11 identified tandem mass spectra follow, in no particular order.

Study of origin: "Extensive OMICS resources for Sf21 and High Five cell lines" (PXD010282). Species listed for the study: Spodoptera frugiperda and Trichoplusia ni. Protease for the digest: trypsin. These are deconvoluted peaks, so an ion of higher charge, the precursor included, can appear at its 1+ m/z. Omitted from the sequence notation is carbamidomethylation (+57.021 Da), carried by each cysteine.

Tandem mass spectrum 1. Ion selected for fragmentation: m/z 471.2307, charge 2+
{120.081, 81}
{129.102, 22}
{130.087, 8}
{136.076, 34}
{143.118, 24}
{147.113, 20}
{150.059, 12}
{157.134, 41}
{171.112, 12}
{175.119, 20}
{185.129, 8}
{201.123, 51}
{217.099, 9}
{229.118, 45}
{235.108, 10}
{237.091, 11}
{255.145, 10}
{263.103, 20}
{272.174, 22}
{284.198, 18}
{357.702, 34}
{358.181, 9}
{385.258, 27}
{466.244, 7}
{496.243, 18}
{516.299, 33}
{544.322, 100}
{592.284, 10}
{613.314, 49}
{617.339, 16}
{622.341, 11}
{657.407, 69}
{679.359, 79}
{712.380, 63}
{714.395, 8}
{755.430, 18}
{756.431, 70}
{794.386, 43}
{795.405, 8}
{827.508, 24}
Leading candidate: FDYMIPR 99%
Peak identities: 120.081 [immonium F] | 136.076 [immonium Y] | 175.119 [y1] | 235.108 [a2] | 255.145 [y2-NH3] | 263.103 [b2] | 272.174 [y2] | 385.258 [y3] | 516.299 [y4] | 679.359 [y5] | 794.386 [y6]

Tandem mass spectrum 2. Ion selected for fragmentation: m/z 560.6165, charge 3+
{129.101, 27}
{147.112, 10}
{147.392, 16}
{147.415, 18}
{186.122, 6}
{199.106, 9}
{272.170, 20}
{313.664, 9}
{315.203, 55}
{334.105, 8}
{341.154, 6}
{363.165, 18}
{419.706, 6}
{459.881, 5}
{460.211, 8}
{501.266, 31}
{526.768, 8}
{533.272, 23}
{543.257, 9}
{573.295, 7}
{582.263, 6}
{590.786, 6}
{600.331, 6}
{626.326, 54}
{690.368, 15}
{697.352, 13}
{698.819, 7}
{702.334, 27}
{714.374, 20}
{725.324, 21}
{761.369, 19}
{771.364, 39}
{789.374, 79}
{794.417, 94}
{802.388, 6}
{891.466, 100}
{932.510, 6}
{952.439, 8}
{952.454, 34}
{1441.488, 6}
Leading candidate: TRSDLESPPAPQEPR 99%
Peak identities: 272.170 [y2] | 313.664 [y5++] | 460.211 [b4] | 573.295 [b5] | 626.326 [y5] | 697.352 [y6] | 702.334 [b6] | 761.369 [a7] | 771.364 [b7-H2O] | 789.374 [b7] | 794.417 [y7] | 891.466 [y8]

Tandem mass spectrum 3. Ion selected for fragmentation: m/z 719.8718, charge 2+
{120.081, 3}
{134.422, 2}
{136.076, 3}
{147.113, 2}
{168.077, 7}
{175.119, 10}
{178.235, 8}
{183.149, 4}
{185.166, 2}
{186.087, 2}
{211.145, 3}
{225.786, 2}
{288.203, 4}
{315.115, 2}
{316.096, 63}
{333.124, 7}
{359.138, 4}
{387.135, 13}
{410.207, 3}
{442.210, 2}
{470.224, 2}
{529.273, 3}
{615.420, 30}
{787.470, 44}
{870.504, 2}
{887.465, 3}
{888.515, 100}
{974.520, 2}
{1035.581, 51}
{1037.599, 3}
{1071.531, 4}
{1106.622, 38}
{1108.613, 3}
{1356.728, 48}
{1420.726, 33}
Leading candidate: QGM[+15.9949]AFTGDTLLIR 99%
Peak identities: 120.081 [immonium F] | 168.077 [b2-H2O] | 175.119 [y1] | 186.087 [b2] | 288.203 [y2] | 315.115 [b3-H2O] | 316.096 [b3-NH3] | 333.124 [b3] | 387.135 [b4-NH3] | 615.420 [y5] | 787.470 [y7] | 870.504 [y8-H2O] | 888.515 [y8] | 1035.581 [y9] | 1106.622 [y10]

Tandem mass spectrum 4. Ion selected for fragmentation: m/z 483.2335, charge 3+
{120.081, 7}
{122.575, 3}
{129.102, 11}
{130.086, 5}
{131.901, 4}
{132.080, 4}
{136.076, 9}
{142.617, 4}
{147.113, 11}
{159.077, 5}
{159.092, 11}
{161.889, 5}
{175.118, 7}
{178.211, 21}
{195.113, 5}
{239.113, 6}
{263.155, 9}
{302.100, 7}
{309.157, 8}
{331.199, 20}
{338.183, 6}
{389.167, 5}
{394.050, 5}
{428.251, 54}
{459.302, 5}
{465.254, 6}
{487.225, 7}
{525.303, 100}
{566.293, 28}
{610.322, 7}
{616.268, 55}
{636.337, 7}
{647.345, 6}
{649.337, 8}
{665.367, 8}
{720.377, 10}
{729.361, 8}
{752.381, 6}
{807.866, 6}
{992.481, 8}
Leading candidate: WYDASATQPPPSK 90%
Peak identities: 129.102 [y1-H2O] | 130.086 [y1-NH3] | 136.076 [immonium Y] | 147.113 [y1] | 159.077 [int. AS] | 159.092 [immonium W] | 195.113 [int. PP] | 263.155 [y5++] | 331.199 [y3] | 428.251 [y4] | 525.303 [y5] | 636.337 [y6-NH3]

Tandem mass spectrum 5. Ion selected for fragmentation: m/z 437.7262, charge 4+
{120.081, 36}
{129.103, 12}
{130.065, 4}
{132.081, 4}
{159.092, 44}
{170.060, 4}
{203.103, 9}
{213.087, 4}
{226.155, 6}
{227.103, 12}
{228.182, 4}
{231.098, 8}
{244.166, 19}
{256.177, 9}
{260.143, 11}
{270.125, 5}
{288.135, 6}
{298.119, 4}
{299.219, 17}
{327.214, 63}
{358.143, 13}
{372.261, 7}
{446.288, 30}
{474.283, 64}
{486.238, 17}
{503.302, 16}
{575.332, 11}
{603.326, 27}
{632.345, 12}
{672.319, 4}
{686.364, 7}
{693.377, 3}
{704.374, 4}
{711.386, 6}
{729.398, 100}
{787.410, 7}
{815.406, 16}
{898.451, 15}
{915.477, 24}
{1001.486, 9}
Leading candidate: RVAFETEWPEMKPK 99%
Peak identities: 120.081 [b2-NH3++] | 129.103 [y1-H2O] | 159.092 [immonium W] | 203.103 [int. ET-CO] | 213.087 [int. ET-H2O] | 226.155 [y2-H2O] | 227.103 [int. PE] | 228.182 [a2] | 231.098 [int. ET] | 244.166 [y2] | 256.177 [b2] | 260.143 [int. MK] | 299.219 [a3] | 327.214 [b3] | 358.143 [int. PEM] | 372.261 [y3] | 446.288 [a4] | 474.283 [b4] | 486.238 [int. PEMK] | 503.302 [y4] | 575.332 [a5] | 603.326 [b5] | 632.345 [y5] | 686.364 [b6-H2O] | 704.374 [b6] | 711.386 [y6-H2O] | 729.398 [y6] | 815.406 [b7-H2O] | 898.451 [y7-NH3] | 915.477 [y7] | 1001.486 [b8-H2O]

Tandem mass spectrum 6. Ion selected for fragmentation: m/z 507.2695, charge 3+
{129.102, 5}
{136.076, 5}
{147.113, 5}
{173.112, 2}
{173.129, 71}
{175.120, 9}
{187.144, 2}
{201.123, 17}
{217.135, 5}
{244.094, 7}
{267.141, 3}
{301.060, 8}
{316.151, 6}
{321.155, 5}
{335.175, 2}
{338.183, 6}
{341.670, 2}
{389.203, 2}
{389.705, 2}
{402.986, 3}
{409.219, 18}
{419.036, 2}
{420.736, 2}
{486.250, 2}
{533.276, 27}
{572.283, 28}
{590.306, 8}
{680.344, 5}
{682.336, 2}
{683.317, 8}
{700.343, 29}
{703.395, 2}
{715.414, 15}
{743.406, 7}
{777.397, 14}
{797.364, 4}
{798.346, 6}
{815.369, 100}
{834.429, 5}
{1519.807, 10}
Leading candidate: KDRETLPFPTGMK 90%
Peak identities: 129.102 [y1-H2O] | 147.113 [y1] | 267.141 [y5++] | 335.175 [y3] | 389.203 [y7++] | 389.705 [y7++ M+1] | 420.736 [b7++] | 533.276 [y5] | 680.344 [y6] | 715.414 [a6] | 743.406 [b6] | 777.397 [y7]

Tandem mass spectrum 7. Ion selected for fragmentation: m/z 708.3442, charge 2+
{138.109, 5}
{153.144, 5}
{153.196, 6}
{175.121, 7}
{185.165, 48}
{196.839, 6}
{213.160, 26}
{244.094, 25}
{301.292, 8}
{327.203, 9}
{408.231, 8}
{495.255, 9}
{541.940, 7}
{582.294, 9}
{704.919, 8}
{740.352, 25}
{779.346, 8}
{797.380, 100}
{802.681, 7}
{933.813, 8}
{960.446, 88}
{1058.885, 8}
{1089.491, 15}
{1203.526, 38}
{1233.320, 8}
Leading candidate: VINEYGGTSSFGGK 99%
Peak identities: 185.165 [a2] | 213.160 [b2] | 244.094 [int. NE] | 327.203 [b3] | 408.231 [y4] | 495.255 [y5] | 582.294 [y6] | 740.352 [y8] | 797.380 [y9] | 960.446 [y10] | 1089.491 [y11] | 1203.526 [y12]

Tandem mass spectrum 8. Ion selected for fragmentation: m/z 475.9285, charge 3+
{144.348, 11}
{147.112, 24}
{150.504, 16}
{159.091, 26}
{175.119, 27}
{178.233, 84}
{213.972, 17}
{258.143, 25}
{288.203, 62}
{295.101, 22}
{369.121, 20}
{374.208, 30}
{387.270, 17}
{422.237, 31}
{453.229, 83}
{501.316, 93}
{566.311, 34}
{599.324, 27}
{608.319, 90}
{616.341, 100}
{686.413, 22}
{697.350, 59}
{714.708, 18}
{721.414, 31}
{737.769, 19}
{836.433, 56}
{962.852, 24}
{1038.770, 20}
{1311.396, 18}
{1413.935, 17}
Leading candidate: MLHAIMLDNVLR 99%
Peak identities: 175.119 [y1] | 288.203 [y2] | 387.270 [y3] | 453.229 [b4] | 501.316 [y4] | 566.311 [b5] | 616.341 [y5] | 697.350 [b6]

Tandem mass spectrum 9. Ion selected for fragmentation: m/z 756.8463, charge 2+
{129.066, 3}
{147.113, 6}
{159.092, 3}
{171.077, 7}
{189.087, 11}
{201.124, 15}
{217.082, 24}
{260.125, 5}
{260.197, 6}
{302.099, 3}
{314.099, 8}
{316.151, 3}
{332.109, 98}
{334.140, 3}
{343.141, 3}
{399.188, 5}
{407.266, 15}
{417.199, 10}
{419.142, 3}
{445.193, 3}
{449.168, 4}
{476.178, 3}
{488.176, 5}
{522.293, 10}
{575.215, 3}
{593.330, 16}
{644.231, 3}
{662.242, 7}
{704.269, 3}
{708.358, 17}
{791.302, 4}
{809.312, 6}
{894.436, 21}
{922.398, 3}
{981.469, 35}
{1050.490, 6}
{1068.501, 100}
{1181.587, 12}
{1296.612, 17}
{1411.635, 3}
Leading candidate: TDDISSWDADFLK 99%
Peak identities: 147.113 [y1] | 159.092 [immonium W] | 189.087 [a2] | 201.124 [int. IS] | 217.082 [b2] | 260.197 [y2] | 302.099 [int. DAD] | 314.099 [b3-H2O] | 316.151 [int. DIS] | 332.109 [b3] | 334.140 [int. ADF] | 407.266 [y3] | 417.199 [a4] | 445.193 [b4] | 449.168 [int. DADF] | 476.178 [int. SSWD] | 488.176 [int. WDAD] | 522.293 [y4] | 593.330 [y5] | 708.358 [y6] | 894.436 [y7] | 981.469 [y8] | 1050.490 [y9-H2O] | 1068.501 [y9] | 1181.587 [y10] | 1296.612 [y11] | 1411.635 [y12]

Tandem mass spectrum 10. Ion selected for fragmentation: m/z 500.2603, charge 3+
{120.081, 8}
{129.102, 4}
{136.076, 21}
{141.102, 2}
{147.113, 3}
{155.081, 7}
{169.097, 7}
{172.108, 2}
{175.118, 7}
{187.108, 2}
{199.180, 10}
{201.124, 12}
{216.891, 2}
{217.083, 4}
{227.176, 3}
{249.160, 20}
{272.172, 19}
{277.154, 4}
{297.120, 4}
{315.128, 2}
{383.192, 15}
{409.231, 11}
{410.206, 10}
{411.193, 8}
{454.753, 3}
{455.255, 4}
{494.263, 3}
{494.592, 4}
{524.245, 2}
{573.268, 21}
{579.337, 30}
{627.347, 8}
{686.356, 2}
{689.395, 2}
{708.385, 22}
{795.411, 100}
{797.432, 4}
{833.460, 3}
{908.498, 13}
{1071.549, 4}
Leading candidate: QADIYISEGLHPR 99%
Peak identities: 136.076 [immonium Y] | 172.108 [a2] | 175.118 [y1] | 201.124 [int. IS] | 217.083 [int. SE] | 249.160 [int. IY-CO] | 272.172 [y2] | 277.154 [int. IY] | 297.120 [b3-H2O] | 315.128 [b3] | 409.231 [y3] | 410.206 [b4-H2O] | 411.193 [b4-NH3] | 454.753 [y8++] | 455.255 [y8++ M+1] | 494.263 [precursor-H2O+++] | 494.592 [precursor-NH3+++] | 573.268 [b5-H2O] | 579.337 [y5] | 686.356 [b6-H2O] | 708.385 [y6] | 795.411 [y7] | 908.498 [y8] | 1071.549 [y9]

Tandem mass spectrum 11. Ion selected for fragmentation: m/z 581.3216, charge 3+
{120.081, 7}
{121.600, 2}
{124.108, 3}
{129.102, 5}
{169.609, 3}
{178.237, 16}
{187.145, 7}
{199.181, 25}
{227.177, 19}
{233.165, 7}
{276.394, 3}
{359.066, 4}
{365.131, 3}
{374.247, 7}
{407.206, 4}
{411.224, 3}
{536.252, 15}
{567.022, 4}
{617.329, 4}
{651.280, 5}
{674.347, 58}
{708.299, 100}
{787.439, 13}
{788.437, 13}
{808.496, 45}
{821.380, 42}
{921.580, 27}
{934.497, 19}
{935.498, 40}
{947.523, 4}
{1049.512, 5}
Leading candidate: IKVGPVVDILGDEMTR 90%
Peak identities: 199.181 [int. IL-CO] | 227.177 [int. IL] | 407.206 [y3] | 411.224 [int. PVVD] | 536.252 [y4] | 651.280 [y5] | 708.299 [y6] | 808.496 [b8] | 821.380 [y7] | 921.580 [b9]